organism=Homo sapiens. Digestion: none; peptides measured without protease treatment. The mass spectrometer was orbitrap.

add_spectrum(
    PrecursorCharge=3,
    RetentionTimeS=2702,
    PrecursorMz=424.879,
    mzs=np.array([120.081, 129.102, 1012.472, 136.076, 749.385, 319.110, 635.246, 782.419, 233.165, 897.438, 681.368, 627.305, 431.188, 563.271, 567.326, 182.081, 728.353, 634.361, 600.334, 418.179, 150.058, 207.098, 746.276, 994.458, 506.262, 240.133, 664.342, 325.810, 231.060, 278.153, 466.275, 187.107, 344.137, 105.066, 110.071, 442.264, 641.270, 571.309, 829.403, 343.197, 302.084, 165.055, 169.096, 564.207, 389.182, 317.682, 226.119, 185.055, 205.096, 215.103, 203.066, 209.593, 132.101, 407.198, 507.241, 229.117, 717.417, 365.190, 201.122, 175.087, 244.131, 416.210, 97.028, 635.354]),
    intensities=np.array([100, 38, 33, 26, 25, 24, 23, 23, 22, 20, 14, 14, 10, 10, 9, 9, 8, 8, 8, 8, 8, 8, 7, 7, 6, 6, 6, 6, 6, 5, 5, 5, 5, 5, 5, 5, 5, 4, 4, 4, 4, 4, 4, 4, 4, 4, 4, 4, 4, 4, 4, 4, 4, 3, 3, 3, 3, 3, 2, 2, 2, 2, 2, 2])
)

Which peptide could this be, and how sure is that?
{"FLDDTNTKRY": 0.99}

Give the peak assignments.
182.08 y1, 466.28 y3, 567.33 y4, 681.37 y5, 782.42 y6, 897.44 y7, 1012.47 y8, 563.27 y9^2+, 664.34 y5-17, 994.46 y8-18, 233.17 a2, 201.12 int LD-28, 203.07 int DD-28, 229.12 int LD, 231.06 int DD, 120.08 immonium F, 136.08 immonium Y

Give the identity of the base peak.
m/z 120.081 is identified as immonium F, representing the immonium ion of phenylalanine.

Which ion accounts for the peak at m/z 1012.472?
The m/z 1012.472 peak is y8, meaning the last 8 residues (DDTNTKRY), charge 1+.

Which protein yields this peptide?
Dedicator of cytokinesis protein 9 (DOCK9, Q9BZ29), residues 1999 to 2008.

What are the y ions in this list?
y1, y3, y4, y5, y6, y7, y8 and y9.